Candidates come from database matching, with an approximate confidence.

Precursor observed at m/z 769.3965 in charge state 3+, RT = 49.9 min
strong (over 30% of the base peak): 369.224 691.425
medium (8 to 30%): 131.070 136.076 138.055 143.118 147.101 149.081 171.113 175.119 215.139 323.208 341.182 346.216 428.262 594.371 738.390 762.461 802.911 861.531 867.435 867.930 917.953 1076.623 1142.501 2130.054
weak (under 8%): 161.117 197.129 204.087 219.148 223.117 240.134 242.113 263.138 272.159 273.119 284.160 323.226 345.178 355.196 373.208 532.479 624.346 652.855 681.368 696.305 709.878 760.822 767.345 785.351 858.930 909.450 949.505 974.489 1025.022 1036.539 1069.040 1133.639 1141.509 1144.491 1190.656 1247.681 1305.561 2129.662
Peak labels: 143.118 (a2), 171.113 (b2), 175.119 (y1), 197.129 (int TL-H2O), 215.139 (int TL), 240.134 (b3-H2O), 272.159 (int TVA), 273.119 (int GGGT), 323.208 (int PPK), 341.182 (b4-H2O), 346.216 (y6++), 369.224 (y3), 373.208 (int ASTL), 594.371 (y5), 624.346 (y14++), 652.855 (y15++), 681.368 (y16++), 691.425 (y6), 709.878 (y17++), 738.390 (y18++), 762.461 (y7), 802.911 (y19++), 861.531 (y8), 867.435 (y20++), 867.930 (y20++ M+1), 909.450 (y21-NH3++), 917.953 (y21++), 974.489 (y22++), 1025.022 (y23++), 1076.623 (y11), 1133.639 (y12), 1190.656 (y13), 1247.681 (y14)
Putative IDs:
#1 VASTLTEEGGGGGGGGGTVAPPKPPR: 99%
Mods: none; Elemental formula: C97H160N30O35; Calculated mass: 2305.1662 Da; Precursor mass error: +0.6 ppm; Bond coverage: 20 of 25; Order not fixed by the main ion series: V1-A2, G16-T18, P22-K23

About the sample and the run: The biological source of the sample is Mus musculus. Conditions of this sample: strain: AML12; material: hepatocyte cell line cells; genotype: doxycycline-inducible Uhrf2-BioID; treatment: doxycycline + MG-132; dose: doxycycline 10 ug/ml, MG-132 5 uM; medium: DMEM, 10% FBS, 1% penicillin/streptomycin, 50 uM biotin; extract: streptavidin pull-down of biotinylated proteins. Proteolytic enzyme: trypsin. The mass spectrometer used for acquisition was Q Exactive HF.